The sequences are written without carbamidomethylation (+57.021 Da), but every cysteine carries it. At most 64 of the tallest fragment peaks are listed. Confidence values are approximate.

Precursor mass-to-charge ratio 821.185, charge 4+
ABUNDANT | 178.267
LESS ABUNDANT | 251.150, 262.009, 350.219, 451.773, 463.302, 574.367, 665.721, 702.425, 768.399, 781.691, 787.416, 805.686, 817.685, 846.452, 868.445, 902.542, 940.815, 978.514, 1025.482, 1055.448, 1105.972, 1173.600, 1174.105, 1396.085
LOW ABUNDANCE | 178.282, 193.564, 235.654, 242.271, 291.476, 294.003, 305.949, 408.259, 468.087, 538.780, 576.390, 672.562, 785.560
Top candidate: LVHILNM[Oxidation]VTGTIHTYPVTEDESLQSLKAR
ID confidence: good
Not ruled out: none close
Modified residues: oxidation on M7 | Explained intensity: 31% | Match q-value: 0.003 | Protein match: Inhibitor of nuclear factor kappa-B kinase subunit beta (IKBKB, O14920) | Location: 311-339 | Order not fixed by the main ion series: L1-H3, N6-V8, T9-T14, Y15-E21, S25-R29
Identified fragments: 350.219 (b3), 1174.105 (y21++ isotope), 574.367 (y5), 846.452 (b15-H2O++), 868.445 (y15++), 702.425 (y6), 902.542 (y8), 451.773 (y8++), 463.302 (b4), 1173.600 (y21++), 408.259 (y7++), 576.390 (b5)

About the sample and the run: Sample species: Homo sapiens. Sample conditions: material: recombinant IKKbeta with IkBalpha peptide. Protein cleavage by trypsin. Analysis was carried out on Orbitrap Fusion Lumos.